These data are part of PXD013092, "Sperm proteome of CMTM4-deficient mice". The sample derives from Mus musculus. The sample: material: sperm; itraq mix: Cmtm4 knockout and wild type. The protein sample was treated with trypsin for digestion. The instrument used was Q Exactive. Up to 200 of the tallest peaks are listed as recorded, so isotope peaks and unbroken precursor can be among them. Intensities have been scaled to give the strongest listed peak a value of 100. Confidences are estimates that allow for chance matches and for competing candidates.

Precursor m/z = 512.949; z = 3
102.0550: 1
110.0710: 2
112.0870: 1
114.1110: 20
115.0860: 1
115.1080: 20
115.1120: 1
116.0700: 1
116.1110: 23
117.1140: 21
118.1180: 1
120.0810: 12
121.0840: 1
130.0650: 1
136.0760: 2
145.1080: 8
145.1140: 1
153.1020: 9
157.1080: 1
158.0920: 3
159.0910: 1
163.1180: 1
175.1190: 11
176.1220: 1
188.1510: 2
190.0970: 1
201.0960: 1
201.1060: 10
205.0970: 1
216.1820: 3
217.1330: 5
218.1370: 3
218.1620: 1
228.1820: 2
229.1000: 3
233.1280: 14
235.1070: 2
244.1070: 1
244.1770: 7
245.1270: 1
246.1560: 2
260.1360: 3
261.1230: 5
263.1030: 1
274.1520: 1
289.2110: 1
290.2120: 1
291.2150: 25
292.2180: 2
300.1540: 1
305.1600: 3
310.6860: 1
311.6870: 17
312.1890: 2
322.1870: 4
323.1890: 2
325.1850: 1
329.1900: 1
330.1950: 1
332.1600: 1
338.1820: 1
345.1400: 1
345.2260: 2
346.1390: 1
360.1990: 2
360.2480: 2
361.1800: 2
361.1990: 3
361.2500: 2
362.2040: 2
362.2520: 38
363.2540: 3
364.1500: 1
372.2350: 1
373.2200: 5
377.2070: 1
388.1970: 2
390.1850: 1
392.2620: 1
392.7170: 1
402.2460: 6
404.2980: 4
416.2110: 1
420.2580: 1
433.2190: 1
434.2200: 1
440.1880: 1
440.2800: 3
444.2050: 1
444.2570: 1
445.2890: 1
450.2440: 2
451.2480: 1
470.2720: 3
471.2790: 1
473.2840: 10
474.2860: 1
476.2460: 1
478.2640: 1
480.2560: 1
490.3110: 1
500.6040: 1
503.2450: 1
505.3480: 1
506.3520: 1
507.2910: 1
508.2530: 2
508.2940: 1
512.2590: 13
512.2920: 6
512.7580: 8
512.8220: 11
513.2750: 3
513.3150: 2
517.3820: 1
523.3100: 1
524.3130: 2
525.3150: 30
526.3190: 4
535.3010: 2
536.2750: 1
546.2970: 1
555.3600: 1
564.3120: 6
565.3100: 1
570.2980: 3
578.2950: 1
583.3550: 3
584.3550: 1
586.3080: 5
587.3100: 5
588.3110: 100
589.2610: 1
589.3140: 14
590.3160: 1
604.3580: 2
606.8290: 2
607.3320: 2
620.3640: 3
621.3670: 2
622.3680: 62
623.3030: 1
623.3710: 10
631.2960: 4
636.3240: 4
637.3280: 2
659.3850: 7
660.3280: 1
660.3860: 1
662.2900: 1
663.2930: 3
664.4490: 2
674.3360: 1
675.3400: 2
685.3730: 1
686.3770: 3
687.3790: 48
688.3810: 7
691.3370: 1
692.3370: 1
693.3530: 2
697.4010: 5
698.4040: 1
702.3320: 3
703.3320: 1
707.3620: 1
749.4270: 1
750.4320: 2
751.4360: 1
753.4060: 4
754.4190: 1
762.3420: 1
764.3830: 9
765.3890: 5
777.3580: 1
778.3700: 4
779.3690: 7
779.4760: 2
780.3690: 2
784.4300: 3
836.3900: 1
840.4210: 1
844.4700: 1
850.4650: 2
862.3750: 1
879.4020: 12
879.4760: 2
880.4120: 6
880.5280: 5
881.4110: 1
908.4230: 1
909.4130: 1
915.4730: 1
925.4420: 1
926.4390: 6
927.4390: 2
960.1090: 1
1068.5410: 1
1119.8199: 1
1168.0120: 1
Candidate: [+144.1021]-VTGADVPMPYAK[+144.1021]
Certainty: 99%
Could also be: none in contention
Calculated mass: 1535.8261 Da
Intensity explained: 62%
Bond coverage: 11 of 11
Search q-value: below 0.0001
Protein match: Pyruvate dehydrogenase E1 component subunit beta, mitochondrial (Pdhb, Q9D051)
Organism: Mus musculus
Precursor neutral mass: 1535.825 Da
Ions assigned: reporter ion (114.1110) | reporter ion (115.1080) | reporter ion (115.1120) | reporter ion (116.1110) | reporter ion (117.1140) | reporter ion 13C (118.1180) | imm Y (136.0760) | whole tag (145.1080) | int(PM-CO) (201.1060) | a1+ (216.1820) | int(PM) (229.1000) | int(PY-CO) (233.1280) | int(YA) (235.1070) | b1+ (244.1770) | int(PY) (261.1230) | y1+ (291.2150) | y1+ 13C (292.2180) | y4++ (311.6870) | y4++ 13C (312.1890) | int(PYA) (332.1600) | int(TGAD) (345.1400) | b2+ (345.2260) | y2+ (362.2520) | y2+ 13C (363.2540) | y5++ (377.2070) | b3+ (402.2460) | a4+ (445.2890) | b4+ (473.2840) | b4+ 13C (474.2860) | y3+ (525.3150) | y3+ 13C (526.3190) | b5-H2O+ (570.2980) | b5+ (588.3110) | b5+ 13C (589.3140) | b5+ 13C2 (590.3160) | y4-H2O+ (604.3580) | y4+ (622.3680) | y4+ 13C (623.3710) | a6+ (659.3850) | a6+ 13C (660.3860) | b6+ (687.3790) | b6+ 13C (688.3810) | y5+ (753.4060) | b7+ (784.4300) | y6+ (850.4650) | b8+ (915.4730)